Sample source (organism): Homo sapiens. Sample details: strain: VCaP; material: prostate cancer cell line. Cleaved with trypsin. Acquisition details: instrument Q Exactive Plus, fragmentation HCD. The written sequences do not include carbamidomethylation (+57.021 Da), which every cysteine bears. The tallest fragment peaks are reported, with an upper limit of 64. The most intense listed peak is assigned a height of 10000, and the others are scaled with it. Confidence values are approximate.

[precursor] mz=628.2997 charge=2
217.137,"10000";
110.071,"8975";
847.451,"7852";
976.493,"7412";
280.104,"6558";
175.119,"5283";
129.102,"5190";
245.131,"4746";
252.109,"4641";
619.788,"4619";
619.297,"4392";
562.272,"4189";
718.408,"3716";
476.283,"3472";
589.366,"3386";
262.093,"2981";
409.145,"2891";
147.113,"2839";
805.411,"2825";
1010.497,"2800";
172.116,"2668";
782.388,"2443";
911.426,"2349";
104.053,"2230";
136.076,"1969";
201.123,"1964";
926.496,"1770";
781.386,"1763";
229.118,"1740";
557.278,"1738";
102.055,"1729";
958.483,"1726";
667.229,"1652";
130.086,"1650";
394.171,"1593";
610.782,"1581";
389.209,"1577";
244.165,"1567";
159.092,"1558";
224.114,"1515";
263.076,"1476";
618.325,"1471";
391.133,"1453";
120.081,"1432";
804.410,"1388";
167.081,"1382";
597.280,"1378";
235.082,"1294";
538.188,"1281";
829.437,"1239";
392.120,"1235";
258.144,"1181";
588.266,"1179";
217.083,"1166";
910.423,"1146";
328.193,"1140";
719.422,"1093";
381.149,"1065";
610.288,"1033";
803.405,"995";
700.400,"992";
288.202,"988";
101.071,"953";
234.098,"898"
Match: [Formyl]-NHEEEISTLR
Match confidence: high, 85%
Alternatives: other, very low, 15%
PTMs: formylation on the N-terminus
Intensity explained: 52%
Cleavages seen: 8 of 9
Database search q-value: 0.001
Precursor neutral mass: 1254.585 Da
Assigned peaks:
mz,ion
175.119,y_1
288.202,y_2
476.283,y_4
589.366,y_5
718.408,y_6
847.451,y_7
976.493,y_8
557.278,y_9++
280.104,b_2
409.145,b_3
538.188,b_4
667.229,b_5
700.400,y_6-H2O
829.437,y_7-H2O
958.483,y_8-H2O
262.093,b_2-H2O
263.076,b_2-NH3
391.133,b_3-H2O
392.120,b_3-NH3
252.109,a_2
381.149,a_3
619.297,parent-H2O++
619.788,parent-NH3++
201.123,int IS
102.055,imm(E)
110.071,imm(H)